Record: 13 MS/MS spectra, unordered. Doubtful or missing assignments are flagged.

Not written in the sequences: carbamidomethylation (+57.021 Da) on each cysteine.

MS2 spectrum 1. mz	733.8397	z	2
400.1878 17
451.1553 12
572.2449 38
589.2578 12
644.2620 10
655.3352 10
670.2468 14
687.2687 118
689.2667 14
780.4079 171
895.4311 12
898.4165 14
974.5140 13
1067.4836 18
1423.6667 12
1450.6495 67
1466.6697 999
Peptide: RQN(deam)GDDPLMTYR
Match confidence: 75%
Measured neutral mass: 1465.665 Da
Fragment assignments:
780.4079 y6
895.4311 y7 +D
1067.4836 y9 +GD
400.1878 b3 +RQN(deam)
572.2449 b5 +GD
687.2687 b6 +D
670.2468 b6-NH3
1466.6697 precursor

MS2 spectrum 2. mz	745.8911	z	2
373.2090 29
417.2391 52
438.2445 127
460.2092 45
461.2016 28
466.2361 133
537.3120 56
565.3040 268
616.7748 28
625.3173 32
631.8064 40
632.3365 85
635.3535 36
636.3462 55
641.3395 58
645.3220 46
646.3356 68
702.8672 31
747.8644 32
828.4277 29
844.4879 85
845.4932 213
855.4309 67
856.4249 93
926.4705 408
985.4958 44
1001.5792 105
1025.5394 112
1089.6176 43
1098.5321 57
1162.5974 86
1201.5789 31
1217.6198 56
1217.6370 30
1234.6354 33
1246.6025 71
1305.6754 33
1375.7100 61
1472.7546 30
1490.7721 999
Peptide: SLGAHVAGYAGNFVK
Match confidence: 90%
Elemental formula: C68H103N19O19 | Theoretical neutral mass: 1489.7678 Da | Mass error: -0.1 ppm | Bond coverage: 6 of 14 | Measured neutral mass: 1489.768 Da
Fragment assignments:
635.3535 y6
855.4309 y8 +GY
926.4705 y9 +A
1025.5394 y10 +V
1162.5974 y11 +H
466.2361 b5
565.3040 b6 +V
636.3462 b7 +A
856.4249 b9 +GY
1098.5321 b12 +AGN
438.2445 a5
537.3120 a6
1490.7721 precursor

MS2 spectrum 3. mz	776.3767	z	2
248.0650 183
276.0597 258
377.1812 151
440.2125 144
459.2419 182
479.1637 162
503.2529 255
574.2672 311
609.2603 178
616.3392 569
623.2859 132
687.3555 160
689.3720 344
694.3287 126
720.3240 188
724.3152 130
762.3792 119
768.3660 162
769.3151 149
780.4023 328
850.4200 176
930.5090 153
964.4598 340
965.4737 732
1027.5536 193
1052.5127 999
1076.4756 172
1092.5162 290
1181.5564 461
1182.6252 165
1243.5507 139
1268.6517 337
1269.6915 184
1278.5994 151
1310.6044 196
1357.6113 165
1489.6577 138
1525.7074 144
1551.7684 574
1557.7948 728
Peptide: GALEESWYLAGEAR
Match confidence: 90%
Elemental formula: C69H102N18O23 | Theoretical neutral mass: 1550.7365 Da | Mass error: +1.5 ppm | Bond coverage: 6 of 13 | Measured neutral mass: 1550.739 Da
Fragment assignments:
503.2529 y5
616.3392 y6 +L
965.4737 y8 +WY
1052.5127 y9 +S
1181.5564 y10 +E
1310.6044 y11 +E
762.3792 y7-NH3

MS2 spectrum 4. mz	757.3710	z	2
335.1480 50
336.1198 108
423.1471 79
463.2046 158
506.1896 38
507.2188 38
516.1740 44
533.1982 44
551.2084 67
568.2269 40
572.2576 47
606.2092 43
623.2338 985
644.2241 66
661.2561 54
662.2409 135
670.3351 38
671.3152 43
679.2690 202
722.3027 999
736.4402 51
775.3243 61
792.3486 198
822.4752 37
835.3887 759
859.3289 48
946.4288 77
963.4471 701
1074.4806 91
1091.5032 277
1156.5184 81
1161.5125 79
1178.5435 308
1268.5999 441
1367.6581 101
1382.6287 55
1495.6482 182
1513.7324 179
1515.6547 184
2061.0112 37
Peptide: LPAKPEVSSDEDVQ
Match confidence: 50%
Measured neutral mass: 1512.727 Da
Fragment assignments:
822.4752 b8
1268.5999 b12
1367.6581 b13 +V
1382.6287 y13-H2O
1513.7324 precursor

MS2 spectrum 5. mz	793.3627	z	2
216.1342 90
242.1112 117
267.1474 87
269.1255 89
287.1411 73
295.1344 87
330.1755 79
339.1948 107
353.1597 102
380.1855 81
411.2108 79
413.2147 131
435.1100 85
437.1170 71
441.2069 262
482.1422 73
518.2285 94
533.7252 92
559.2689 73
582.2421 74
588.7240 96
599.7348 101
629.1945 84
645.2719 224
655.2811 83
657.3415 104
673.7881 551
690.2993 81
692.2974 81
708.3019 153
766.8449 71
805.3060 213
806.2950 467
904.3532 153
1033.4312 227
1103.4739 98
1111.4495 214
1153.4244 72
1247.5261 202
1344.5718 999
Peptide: GLAPGSAGAVCCNHSK
Match confidence: 90%
Elemental formula: C63H104N22O22S2 | Theoretical neutral mass: 1584.7137 Da | Mass error: -1.8 ppm | Bond coverage: 6 of 15 | Measured neutral mass: 1584.711 Da
Fragment assignments:
645.2719 y5
805.3060 y6 +C
1103.4739 y10
1247.5261 y12 +GS
1344.5718 y13 +P
708.3019 y14++ +A
216.1342 y2-H2O
242.1112 int PGS
435.1100 int CCN
441.2069 int PGSAGA

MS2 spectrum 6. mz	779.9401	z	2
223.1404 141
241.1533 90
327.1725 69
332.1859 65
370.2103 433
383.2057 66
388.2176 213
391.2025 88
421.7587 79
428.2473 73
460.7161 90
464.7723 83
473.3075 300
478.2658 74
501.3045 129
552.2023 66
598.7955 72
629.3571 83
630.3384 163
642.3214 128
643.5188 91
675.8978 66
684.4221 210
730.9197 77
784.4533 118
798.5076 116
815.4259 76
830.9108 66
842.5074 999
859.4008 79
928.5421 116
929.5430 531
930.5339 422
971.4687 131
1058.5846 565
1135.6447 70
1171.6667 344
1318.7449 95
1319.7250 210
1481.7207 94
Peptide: (+26)-ITFIESPVSAVITR
Match confidence: 40%
Measured neutral mass: 1557.866 Da
Fragment assignments:
842.5074 y8
421.7587 y8++
929.5430 y9 +S
1058.5846 y10 +E
1171.6667 y11 +I
1318.7449 y12 +F
241.1533 b2 +(+26)-IT
388.2176 b3 +F
501.3045 b4 +I
630.3384 b5 +E
629.3571 y6-NH3
223.1404 b2-H2O
370.2103 b3-H2O

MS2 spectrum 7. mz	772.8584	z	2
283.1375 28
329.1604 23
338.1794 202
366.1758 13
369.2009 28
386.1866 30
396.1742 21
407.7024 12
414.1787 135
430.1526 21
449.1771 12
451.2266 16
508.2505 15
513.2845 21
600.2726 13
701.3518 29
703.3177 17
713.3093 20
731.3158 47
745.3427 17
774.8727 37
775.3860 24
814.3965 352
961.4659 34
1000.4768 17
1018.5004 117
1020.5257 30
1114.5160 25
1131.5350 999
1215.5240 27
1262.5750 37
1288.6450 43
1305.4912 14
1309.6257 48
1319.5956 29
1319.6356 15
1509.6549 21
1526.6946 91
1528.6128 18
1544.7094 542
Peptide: GPAGMP(ox)GFP(ox)GM(ox)KGHR
Match confidence: 75%
Measured neutral mass: 1543.702 Da
Fragment assignments:
369.2009 y3 +GHR
701.3518 y6 +GM(ox)K
814.3965 y7 +P(ox)
407.7024 y7++
961.4659 y8 +F
1131.5350 y10 +P(ox)G
1262.5750 y11 +M
1319.5956 y12 +G
283.1375 b4
414.1787 b5 +M
731.3158 b8 +P(ox)GF
1114.5160 y10-NH3
396.1742 b5-H2O
713.3093 b8-H2O
1215.5240 b13-H2O
386.1866 a5
703.3177 a8
1544.7094 precursor

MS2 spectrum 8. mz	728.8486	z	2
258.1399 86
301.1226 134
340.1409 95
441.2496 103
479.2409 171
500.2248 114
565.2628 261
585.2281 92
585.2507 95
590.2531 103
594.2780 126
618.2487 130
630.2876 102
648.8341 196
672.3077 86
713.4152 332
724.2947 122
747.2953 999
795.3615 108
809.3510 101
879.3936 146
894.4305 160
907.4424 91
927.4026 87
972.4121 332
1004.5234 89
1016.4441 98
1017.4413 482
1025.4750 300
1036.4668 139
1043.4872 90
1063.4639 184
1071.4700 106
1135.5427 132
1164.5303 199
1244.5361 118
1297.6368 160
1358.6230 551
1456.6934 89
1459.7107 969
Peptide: VPMIHNMAMHYL
Match confidence: 80%
Measured neutral mass: 1455.683 Da
Fragment assignments:
879.3936 y7
1016.4441 y8 +H
565.2628 y9++ +I
441.2496 b4
894.4305 b8
1025.4750 b9 +M
1456.6934 precursor

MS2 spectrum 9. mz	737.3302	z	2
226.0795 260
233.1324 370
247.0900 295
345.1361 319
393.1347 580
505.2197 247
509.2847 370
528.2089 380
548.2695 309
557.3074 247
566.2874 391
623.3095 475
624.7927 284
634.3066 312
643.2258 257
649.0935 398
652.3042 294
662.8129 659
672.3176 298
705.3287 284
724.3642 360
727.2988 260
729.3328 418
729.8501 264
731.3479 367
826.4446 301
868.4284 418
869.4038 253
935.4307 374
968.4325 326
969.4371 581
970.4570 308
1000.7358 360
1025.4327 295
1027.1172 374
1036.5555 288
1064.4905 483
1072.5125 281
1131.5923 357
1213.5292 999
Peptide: M(ox)LDQTLLDLNEM, carrying a sodium ion in place of a proton (+21.982 Da) at an undetermined site
Match confidence: 40%
Measured neutral mass: 1472.646 Da
Fragment assignments:
528.2089 y4
643.2258 y5 +D
869.4038 y7 +LL
970.4570 y8 +T
1213.5292 y10 +DQ
233.1324 a2
705.3287 precursor-CH4SO++

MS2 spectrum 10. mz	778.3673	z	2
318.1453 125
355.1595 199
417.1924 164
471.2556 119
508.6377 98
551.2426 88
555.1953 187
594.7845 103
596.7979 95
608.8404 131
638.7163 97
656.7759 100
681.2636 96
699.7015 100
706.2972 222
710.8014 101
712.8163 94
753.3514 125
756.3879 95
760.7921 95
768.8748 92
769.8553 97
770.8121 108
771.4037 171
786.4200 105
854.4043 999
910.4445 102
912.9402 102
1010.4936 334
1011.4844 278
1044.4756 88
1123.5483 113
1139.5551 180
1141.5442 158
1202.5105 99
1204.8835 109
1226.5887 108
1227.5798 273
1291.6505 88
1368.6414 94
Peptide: LDTSEGVTQDTFSR
Match confidence: 85%
Elemental formula: C64H102N18O27 | Theoretical neutral mass: 1554.7162 Da | Mass error: +2.5 ppm | Bond coverage: 5 of 13 | Measured neutral mass: 1554.720 Da
Fragment assignments:
753.3514 y6
854.4043 y7 +T
1010.4936 y9 +GV
1139.5551 y10 +E
1226.5887 y11 +S
417.1924 b4
712.8163 y13-H2O++
769.8553 precursor-NH3++

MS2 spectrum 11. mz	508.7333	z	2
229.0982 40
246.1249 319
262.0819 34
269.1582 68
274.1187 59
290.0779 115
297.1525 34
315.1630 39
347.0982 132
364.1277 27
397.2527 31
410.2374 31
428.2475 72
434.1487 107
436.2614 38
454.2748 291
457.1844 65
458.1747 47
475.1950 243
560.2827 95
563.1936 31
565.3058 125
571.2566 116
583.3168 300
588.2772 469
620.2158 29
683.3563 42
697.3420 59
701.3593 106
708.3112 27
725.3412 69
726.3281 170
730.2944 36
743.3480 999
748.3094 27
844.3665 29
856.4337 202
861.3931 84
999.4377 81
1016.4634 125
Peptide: CLCEGKIH
Match confidence: 99%
Elemental formula: C41H69N13O13S2 | Theoretical neutral mass: 1015.4579 Da | Mass error: -5.8 ppm | Bond coverage: 7 of 7 | Measured neutral mass: 1015.452 Da
Fragment assignments:
269.1582 y2 +IH
397.2527 y3 +K
454.2748 y4 +G
583.3168 y5 +E
743.3480 y6 +C
856.4337 y7 +L
274.1187 b2 +CL
434.1487 b3 +C
563.1936 b4 +E
620.2158 b5 +G
748.3094 b6 +K
861.3931 b7 +I
436.2614 y4-H2O
565.3058 y5-H2O
725.3412 y6-H2O
726.3281 y6-NH3
730.2944 b6-H2O
844.3665 b7-NH3
246.1249 a2
1016.4634 precursor
290.0779 int CE
297.1525 int EGK-H2O
315.1630 int EGK
347.0982 int CEG
428.2475 int EGKI
475.1950 int CEGK

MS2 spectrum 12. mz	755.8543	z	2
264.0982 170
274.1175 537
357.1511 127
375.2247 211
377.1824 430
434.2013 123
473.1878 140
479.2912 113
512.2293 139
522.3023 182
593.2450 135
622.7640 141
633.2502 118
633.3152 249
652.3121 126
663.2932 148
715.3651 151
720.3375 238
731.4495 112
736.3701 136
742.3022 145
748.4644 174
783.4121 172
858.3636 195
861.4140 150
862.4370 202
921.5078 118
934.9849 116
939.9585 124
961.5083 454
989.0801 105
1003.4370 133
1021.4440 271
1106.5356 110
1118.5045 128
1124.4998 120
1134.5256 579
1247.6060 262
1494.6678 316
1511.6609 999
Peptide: SWLPMGADYIIMN
Match confidence: 80%
Measured neutral mass: 1509.694 Da
Fragment assignments:
264.0982 y2 +MN
377.1824 y3 +I
1124.4998 y10
274.1175 b2 +SW
858.3636 b8
1021.4440 b9 +Y
1134.5256 b10 +I
1247.6060 b11 +I
1003.4370 b9-H2O

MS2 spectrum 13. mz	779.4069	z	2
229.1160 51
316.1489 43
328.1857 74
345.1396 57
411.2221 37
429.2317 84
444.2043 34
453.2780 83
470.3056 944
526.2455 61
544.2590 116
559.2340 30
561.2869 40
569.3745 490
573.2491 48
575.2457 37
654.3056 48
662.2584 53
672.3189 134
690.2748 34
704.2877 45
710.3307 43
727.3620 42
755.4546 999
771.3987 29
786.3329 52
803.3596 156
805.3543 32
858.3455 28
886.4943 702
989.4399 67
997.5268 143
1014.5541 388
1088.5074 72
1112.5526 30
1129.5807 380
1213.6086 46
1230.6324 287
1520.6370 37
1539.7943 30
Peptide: LDVTDQMWVPVVR
Match confidence: 99%
Elemental formula: C70H112N18O20S | Theoretical neutral mass: 1556.8021 Da | Mass error: -1.8 ppm | Bond coverage: 8 of 12 | Measured neutral mass: 1556.799 Da
Fragment assignments:
470.3056 y4
569.3745 y5 +V
755.4546 y6 +W
886.4943 y7 +M
1014.5541 y8 +Q
1129.5807 y9 +D
1230.6324 y10 +T
229.1160 b2 +LD
328.1857 b3 +V
429.2317 b4 +T
544.2590 b5 +D
672.3189 b6 +Q
803.3596 b7 +M
989.4399 b8 +W
1088.5074 b9 +V
453.2780 y4-NH3
997.5268 y8-NH3
1112.5526 y9-NH3
1213.6086 y10-NH3
411.2221 b4-H2O
526.2455 b5-H2O
654.3056 b6-H2O
786.3329 b7-NH3
316.1489 int DVT
345.1396 int TDQ
444.2043 int VTDQ

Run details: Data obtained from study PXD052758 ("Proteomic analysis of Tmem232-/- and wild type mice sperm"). The sample was prepared from Mus musculus. The study asks how loss of the transmembrane protein TMEM232 causes immotile, malformed sperm and male infertility in mice. Sperm from caudal epididymides of three Tmem232 knockout and three wild-type adult mice were compared by TMT-labelled quantitative proteomics. Sperm lysed in 8 M urea with protease inhibitors, sonicated, BCA-quantified, trypsin-digested, TMT-labelled; UPLC coupled to timsTOF Pro; MaxQuant search against UniProt mouse. Cleavage enzyme: trypsin. Note that the instrument was timsTOF Pro. Peaks come from MaxQuant's processed lists, in which most multiply charged fragments are given as 1+.